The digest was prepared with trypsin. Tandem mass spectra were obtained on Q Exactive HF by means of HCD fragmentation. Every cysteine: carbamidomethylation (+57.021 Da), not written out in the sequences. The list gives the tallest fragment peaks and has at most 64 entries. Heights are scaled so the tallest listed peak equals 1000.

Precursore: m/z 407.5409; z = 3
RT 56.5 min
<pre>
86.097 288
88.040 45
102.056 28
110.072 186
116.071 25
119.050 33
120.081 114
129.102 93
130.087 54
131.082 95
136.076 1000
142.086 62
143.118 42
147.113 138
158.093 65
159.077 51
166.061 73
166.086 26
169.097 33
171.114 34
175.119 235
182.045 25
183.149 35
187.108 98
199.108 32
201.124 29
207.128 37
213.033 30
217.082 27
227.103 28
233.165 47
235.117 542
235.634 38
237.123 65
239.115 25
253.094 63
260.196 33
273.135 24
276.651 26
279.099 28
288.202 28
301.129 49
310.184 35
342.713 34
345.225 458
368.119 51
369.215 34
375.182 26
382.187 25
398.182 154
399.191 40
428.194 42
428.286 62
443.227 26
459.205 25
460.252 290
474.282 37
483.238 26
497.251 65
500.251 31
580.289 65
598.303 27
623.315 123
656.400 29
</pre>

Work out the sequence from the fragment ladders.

Since the precursor at m/z 407.5409 has charge 3+, its neutral mass is 1219.601 Da.

The y series goes from the C-terminus, and its starting value is water plus a proton (19.018):
y1 175.119: +156.101 = R
y2 288.202: +113.083 = L/I
y3 345.225: +57.023 = G
y4 460.252: +115.027 = D
y5 623.315: +163.063 = Y
Remainder from the last y ion to MH+: 597.29 = an open gap

b ladder as read from the N-terminus, with a proton (1.007) as the base:
b2 235.117: +234.110 = a gap that could be A + Y, or F + S, or H + P
b3 398.182: +163.065 = Y
b4 497.251: +99.069 = V
b5 598.303: +101.052 = T

Sequence with mass gaps: [gap 234.110]YVTYDGLR. Leu and Ile weigh the same, so both are written L.

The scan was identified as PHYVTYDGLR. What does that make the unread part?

PH accounts for the 234.110 gap (calc. 234.112).
Total: 1219.599 Da calculated, 1219.601 Da from the precursor.

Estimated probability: 0.99
Peak annotations: 86.097 Imm-L/I; 88.040 Imm-D; 110.072 Imm-H; 136.076 Imm-Y; 143.118 internal GL-CO; 158.093 y1-NH3; 171.114 internal GL; 175.119 y1; 201.124 internal VT; 235.117 b2; 273.135 internal HY-CO; 279.099 internal YD; 288.202 y2; 301.129 internal HY; 345.225 y3; 398.182 b3; 443.227 y4-NH3; 460.252 y4; 497.251 b4; 580.289 b5-H2O; 598.303 b5; 623.315 y5